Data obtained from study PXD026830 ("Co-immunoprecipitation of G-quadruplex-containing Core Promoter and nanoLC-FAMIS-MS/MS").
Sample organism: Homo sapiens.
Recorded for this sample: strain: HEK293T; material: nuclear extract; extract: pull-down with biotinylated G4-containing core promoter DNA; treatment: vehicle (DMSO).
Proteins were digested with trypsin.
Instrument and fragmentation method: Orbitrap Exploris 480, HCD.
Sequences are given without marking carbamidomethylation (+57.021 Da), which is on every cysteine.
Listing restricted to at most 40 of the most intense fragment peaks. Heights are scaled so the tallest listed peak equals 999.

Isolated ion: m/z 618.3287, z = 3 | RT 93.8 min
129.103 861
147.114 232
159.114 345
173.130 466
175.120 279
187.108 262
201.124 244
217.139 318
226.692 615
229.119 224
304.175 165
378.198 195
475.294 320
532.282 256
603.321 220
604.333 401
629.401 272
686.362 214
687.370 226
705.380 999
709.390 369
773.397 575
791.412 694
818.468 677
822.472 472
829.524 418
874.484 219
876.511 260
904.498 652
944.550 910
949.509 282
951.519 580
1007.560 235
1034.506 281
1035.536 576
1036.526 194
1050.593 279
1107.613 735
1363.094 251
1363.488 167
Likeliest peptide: RFEVATSLMLTETQVK
Probability correct: 90%
Could also be: n/a
Mods: none; Matched intensity: 52%; Cleavages seen: 10 of 15; From protein: Motor neuron and pancreas homeobox protein 1 (MNX1, P50219); Residues: 271-286
Peak annotations: 129.103 (y(1)-H2O), 147.114 (y(1)), 173.130 (internal SL-CO), 201.124 (internal SL), 229.119 (internal EV), 304.175 (b(2)), 475.294 (y(4)), 532.282 (b(4)), 603.321 (b(5)), 604.333 (y(5)), 686.362 (b(6)-H2O), 687.370 (y(6)-H2O), 705.380 (y(6)), 773.397 (b(7)-H2O), 791.412 (b(7)), 818.468 (y(7)), 904.498 (b(8)), 949.509 (y(8)), 1035.536 (b(9))